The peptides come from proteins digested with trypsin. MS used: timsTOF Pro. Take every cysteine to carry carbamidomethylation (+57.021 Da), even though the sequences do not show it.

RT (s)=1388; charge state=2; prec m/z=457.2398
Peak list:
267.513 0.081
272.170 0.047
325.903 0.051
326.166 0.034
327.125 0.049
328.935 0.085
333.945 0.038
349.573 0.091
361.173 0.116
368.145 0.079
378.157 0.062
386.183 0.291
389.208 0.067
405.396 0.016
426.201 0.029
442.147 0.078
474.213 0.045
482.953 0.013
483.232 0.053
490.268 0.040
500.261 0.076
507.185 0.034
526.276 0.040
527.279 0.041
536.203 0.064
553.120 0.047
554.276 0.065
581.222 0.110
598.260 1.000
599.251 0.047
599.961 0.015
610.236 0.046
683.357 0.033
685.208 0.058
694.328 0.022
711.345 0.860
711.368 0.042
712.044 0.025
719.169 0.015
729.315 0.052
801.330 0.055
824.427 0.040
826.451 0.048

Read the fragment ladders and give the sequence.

At charge 2+, a precursor m/z of 457.2398 gives a neutral mass of 912.465 Da.

b-ion ladder, read starting at the N-terminus, from a single proton (1.007):
b ion 386.183: +385.176 = an unread stretch
b ion 483.232: +97.049 = P
b ion 598.260: +115.028 = D
b ion 711.345: +113.085 = L/I
b ion 824.427: +113.082 = L/I
End of the b ladder to MH+ - H2O: 71.03 = A

Sequence with mass gaps: {385.176}PDLLA. Each L may be isoleucine.

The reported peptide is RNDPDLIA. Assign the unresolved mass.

RND accounts for the 385.176 gap (calc. 385.171).
Calculated mass 912.466 Da; observed 912.465 Da.

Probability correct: 99%
Labelled peaks:
b5+	598.260
b6+	711.345
b3+	386.183
b4+	483.232
b7+	824.427